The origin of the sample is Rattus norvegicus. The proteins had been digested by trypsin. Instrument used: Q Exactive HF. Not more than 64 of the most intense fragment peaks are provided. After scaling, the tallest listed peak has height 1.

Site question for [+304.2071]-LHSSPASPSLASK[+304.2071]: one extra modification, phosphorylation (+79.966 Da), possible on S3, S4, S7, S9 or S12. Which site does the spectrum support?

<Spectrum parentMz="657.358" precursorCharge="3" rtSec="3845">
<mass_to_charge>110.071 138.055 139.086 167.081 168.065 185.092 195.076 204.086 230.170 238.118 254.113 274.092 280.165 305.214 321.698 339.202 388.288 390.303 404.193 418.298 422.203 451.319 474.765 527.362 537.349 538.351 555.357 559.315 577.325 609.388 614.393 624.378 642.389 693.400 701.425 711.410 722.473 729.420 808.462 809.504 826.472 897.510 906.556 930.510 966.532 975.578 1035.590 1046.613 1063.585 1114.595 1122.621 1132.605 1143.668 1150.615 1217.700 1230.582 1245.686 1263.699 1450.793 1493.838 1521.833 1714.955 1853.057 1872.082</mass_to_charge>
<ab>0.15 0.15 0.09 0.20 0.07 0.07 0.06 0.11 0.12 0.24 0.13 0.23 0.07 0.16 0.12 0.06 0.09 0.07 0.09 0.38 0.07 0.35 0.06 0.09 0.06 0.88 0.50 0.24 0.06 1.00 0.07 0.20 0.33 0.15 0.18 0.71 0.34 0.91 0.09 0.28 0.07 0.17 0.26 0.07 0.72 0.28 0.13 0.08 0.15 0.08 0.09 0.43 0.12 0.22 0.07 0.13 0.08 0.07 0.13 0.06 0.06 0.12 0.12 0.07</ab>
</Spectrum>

The fragment evidence, y5 at 809.504 and y6 at 906.556, agrees with S7 but not with S9. Take b4 at 729.420, b5 at 826.472 and b6 at 897.510: this evidence fits S7 and not S4. S7 accounts for b3 at 642.389, b4 at 729.420 and b6 at 897.510, which S3 cannot do. Site assignment: S7 ([+304.2071]-LHSSPAS[+79.9663]PSLASK[+304.2071]).

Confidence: 99%
Peak identities: 110.07 -> immonium H | 167.08 -> internal-SP-H2O | 185.09 -> internal-SP | 305.21 -> cleaved tag | 321.70 -> b3²⁺ | 390.30 -> a1 | 418.30 -> b1 | 451.32 -> y1 | 527.36 -> a2 | 537.35 -> b2-H2O | 538.35 -> y2 | 555.36 -> b2 | 609.39 -> y3 | 614.39 -> a3 | 624.38 -> b3-H2O | 642.39 -> b3 | 701.43 -> a4 | 711.41 -> b4-H2O | 722.47 -> y4 | 729.42 -> b4 | 808.46 -> b5-H2O | 809.50 -> y5 | 826.47 -> b5 | 897.51 -> b6 | 906.56 -> y6 | 966.53 -> b7-H3PO4 | 975.58 -> y7-H3PO4 | 1046.61 -> y8-H3PO4 | 1063.59 -> b8-H3PO4 | 1143.67 -> y9-H3PO4 | 1150.62 -> b9-H3PO4 | 1230.58 -> b9-H2O | 1263.70 -> b10-H3PO4